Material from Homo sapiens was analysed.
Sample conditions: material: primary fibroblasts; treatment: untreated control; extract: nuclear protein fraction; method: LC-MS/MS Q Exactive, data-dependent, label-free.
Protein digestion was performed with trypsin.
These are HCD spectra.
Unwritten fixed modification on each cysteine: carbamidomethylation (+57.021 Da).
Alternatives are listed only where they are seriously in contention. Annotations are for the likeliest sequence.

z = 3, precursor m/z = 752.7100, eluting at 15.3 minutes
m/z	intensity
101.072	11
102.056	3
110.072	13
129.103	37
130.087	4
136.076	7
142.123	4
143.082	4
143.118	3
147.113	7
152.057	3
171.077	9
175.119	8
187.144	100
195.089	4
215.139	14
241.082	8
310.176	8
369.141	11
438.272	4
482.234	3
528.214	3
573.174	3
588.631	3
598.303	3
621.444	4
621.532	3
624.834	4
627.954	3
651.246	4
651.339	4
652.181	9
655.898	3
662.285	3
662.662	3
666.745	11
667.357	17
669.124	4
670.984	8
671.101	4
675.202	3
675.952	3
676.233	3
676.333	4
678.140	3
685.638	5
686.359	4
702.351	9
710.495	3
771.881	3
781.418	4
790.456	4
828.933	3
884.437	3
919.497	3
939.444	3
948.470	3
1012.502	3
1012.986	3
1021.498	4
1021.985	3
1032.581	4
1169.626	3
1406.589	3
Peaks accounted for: 147.113: y1 | 310.176: y2 | 438.272: y3 | 790.456: y6 | 919.497: y7 | 1032.581: y8 | 771.881: y12++ | 1021.498: y16++ | 215.139: b2 | 129.103: y1-H2O | 130.087: y1-NH3 | 948.470: y15-NH3++ | 1012.986: y16-NH3++ | 187.144: a2 | 482.234: internal ESHK | 101.072: imm. Q | 102.056: imm. E | 110.072: imm. H | 136.076: imm. Y
Call: TIEEQLDEEHLESHKKYK
Probability: 99%
Modified residues: none; Bonds covered: 8 of 17; Protein match: PALM2-AKAP2 fusion protein (PALM2AKAP2, Q9Y2D5); Location: 480-497; Taxon: Homo sapiens